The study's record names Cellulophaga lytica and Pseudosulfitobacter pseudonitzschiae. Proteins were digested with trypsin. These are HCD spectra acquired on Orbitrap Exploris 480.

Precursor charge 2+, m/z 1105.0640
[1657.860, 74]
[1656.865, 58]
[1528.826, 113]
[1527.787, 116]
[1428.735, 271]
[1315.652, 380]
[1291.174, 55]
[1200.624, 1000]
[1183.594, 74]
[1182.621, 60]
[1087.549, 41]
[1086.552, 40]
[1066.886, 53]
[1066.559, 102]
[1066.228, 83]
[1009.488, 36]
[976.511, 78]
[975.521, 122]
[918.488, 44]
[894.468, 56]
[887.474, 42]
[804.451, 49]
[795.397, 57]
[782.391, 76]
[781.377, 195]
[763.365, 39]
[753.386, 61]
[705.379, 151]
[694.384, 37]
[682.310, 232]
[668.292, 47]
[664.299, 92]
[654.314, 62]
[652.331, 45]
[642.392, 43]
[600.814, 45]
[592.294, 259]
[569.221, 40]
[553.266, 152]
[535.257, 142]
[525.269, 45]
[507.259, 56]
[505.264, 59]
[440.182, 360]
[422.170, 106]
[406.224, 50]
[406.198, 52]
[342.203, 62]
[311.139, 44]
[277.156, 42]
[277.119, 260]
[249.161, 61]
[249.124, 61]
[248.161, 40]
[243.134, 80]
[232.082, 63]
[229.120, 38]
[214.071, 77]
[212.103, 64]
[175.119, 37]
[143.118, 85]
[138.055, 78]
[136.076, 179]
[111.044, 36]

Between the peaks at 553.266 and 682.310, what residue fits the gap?
The observed gap, 129.044, agrees with the residue mass of glutamate (E), 129.043.

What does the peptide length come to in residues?
Peptide length = 20 residues.

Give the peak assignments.
y12: 1200.62
y13: 1315.65
b3: 440.18
y14: 1428.74
b2: 277.12
y6: 592.29
b5: 682.31
b6: 781.38
immonium Y: 136.08
b4: 553.27
y7: 705.38
b4-18: 535.26
y10: 975.52
y15: 1527.79
b3-18: 422.17
b5-18: 664.30
IE internal: 243.13
y16+i: 1657.86
y12-17: 1183.59
IEV internal: 342.20
a5: 654.31
a2: 249.12
YI-28 internal: 249.16
a6: 753.39
y12-18: 1182.62
YIEV internal: 505.26
y16: 1656.87
b7: 894.47
YIE internal: 406.20
y4: 406.22
y8: 804.45
a4: 525.27
y12^2: 600.81
y9: 918.49
FY internal: 311.14
YI internal: 277.16
y11-17+i: 1087.55
y11-17: 1086.55
y2: 248.16
b6-18: 763.37
EV internal: 229.12
b8: 1009.49

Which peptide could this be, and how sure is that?
EFYIEVLDPQGNVLGEGTTK (high)

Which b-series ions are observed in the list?
b2, b3, b4, b5, b6, b7 and b8.

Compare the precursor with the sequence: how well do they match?
The error is +8.3 ppm, given a calculated m/z of 1105.0548.